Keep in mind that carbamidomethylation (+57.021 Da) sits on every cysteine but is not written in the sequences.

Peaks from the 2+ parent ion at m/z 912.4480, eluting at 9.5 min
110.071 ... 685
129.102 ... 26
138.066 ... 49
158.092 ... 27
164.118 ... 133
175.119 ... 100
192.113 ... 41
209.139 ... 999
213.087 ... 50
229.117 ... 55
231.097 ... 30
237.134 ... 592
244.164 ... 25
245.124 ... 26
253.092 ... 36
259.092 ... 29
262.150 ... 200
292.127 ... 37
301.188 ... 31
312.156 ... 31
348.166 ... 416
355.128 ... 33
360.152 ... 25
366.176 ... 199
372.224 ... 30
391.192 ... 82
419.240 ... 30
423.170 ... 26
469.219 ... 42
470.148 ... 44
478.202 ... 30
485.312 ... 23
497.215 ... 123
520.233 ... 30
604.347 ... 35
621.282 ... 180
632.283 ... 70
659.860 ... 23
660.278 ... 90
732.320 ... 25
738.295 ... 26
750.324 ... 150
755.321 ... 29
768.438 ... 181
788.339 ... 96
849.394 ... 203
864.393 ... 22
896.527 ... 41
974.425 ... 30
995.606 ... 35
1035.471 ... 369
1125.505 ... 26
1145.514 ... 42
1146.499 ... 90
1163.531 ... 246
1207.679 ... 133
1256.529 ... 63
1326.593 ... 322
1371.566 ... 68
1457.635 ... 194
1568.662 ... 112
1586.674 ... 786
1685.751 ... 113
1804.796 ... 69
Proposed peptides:
1. EENDEPDVKPWLAGPK (0.90)
Modifications: none | Elemental formula: C81H122N20O28 | Calculated mass: 1822.8737 Da | Bond coverage: 9 of 15 | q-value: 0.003 | Residues the ladder does not order: N3-E5, P6-D7, P10-W11, P15-K16
Labelled peaks: 129.102: y1-H2O, 231.097: a2, 244.164: y2, 259.092: b2, 301.188: y3, 355.128: b3-H2O, 372.224: y4, 470.148: b4-H2O, 485.312: y5, 604.347: y11 2+, 659.860: y12-H2O 2+, 768.438: y7, 896.527: y8, 995.606: y9, 1207.679: y11

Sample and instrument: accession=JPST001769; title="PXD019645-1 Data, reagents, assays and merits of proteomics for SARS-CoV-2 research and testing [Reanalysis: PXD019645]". The peptides come from proteins digested with trypsin. Instrument for these spectra: Orbitrap Fusion Lumos.